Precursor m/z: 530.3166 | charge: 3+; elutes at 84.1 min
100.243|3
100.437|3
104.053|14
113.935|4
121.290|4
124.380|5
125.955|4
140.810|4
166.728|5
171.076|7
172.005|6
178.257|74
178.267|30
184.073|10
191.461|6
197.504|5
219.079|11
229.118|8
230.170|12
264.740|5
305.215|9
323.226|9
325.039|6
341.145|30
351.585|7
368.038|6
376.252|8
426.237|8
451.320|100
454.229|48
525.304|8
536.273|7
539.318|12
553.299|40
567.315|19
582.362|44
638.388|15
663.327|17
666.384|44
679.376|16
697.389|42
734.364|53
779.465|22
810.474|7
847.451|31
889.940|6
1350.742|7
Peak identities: 451.32 y1 +K(+304.21) | 582.36 y2 +M | 697.39 y3 +D | 810.47 y4 +L | 454.23 b4 | 567.32 b5 +L | 666.38 b6 +V | 779.47 b7 +I | 679.38 y3-18 | 426.24 a4 | 539.32 a5 | 638.39 a6 | 229.12 int(LD) | 341.15 int(PDQ) | 553.30 int(PDQLV) | 104.05 immonium M | 305.22 whole tag
Call: IPDQLVILDMK(+304.21) (prob. 99%)
Molecular formula: C66[13C]7H126N14[15N]2O20S
Monoisotopic mass: 1587.9231 Da
Error: +3.1 ppm
Matched intensity: 57%
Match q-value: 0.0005
Protein: Transmembrane emp24 domain-containing protein 10 (Tmed10, Q9D1D4)
Organism: Mus musculus
Order not fixed by the main ion series: I1-Q4

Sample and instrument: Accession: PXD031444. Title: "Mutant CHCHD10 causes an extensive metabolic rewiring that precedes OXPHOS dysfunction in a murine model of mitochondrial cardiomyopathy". The material is from Mus musculus. Sample conditions: material: heart. Peptides were generated by digestion with trypsin. Fragmentation was carried out by HCD, with Orbitrap Fusion Lumos as the instrument.